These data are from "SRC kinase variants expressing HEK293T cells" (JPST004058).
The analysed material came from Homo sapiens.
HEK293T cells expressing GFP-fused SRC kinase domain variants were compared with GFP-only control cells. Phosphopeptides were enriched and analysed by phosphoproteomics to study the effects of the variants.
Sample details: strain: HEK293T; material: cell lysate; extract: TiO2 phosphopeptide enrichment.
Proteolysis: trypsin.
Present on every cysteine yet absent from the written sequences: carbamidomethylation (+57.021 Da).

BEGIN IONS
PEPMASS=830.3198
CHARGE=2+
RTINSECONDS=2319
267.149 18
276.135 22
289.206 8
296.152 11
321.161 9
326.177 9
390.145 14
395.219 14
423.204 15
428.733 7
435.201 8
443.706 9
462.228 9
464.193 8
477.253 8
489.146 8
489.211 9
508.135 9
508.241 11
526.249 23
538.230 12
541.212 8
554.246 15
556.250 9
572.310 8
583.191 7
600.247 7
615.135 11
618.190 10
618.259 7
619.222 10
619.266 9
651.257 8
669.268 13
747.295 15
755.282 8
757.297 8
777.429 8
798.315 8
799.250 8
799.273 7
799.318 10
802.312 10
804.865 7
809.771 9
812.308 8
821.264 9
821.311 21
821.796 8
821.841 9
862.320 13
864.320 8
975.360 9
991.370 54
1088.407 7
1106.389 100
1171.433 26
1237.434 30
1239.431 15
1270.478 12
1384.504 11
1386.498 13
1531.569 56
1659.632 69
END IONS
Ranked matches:
1) GAFFMDEDEEVY[Phospho]K (0.99)
Mods: phosphorylation on Y12
Chemical formula: C71H99N14O28PS
Monoisotopic mass: 1658.6212 Da
Precursor mass error: +2.3 ppm
Cleavages seen: 10 of 12
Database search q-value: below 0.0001
Taxon: Homo sapiens
Measured neutral mass: 1658.625 Da
Order not fixed by the main ion series: G1-A2, Y12-K13
Explained peaks: b(3) 276.135, y(2) 390.145, b(4) 423.204, internal DEDE 489.146, y(3) 489.211, a(5) 526.249, internal FFMD 541.212, b(5) 554.246, y(4)-H2O 600.247, y(4) 618.259, y(9)²⁺ 619.222, b(6)-H2O 651.257, b(6) 669.268, y(5) 747.295, y(11)-H2O²⁺ 757.297, b(7) 798.315, p-H2O²⁺ 821.311, p-NH3²⁺ 821.796, y(6) 862.320, y(7) 991.370, y(8) 1106.389, b(10) 1171.433, y(9) 1237.434, b(11) 1270.478, y(10) 1384.504, y(11) 1531.569, p 1659.632